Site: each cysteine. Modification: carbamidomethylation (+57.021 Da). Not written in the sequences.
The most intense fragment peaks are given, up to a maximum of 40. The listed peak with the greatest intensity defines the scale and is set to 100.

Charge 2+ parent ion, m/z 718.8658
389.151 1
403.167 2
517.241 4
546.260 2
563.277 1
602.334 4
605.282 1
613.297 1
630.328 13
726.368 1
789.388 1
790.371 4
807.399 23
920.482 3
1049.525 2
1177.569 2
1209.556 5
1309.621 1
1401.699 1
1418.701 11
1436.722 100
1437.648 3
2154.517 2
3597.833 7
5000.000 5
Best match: KVCEIPFNSTNK
Assignment confidence: 90%
Formula: C62H101N17O20S; Bond coverage: 5 of 11; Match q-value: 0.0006
Peaks accounted for:
389.151: VCE internal
403.167: CEI internal
517.241: b(4)
563.277: y(5)
602.334: a(5)
605.282: y(10)(2+)
613.297: b(5)-NH3
630.328: b(5)
789.388: y(7)-H2O
790.371: y(7)-NH3
807.399: y(7)
920.482: y(8)
1049.525: y(9)
1209.556: y(10)
1436.722: parent

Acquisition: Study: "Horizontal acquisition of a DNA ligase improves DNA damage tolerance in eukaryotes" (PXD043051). The sample is from Adineta vaga. Sample conditions: material: whole animal soluble protein extract. Protein cleavage by trypsin. Run on timsTOF Pro.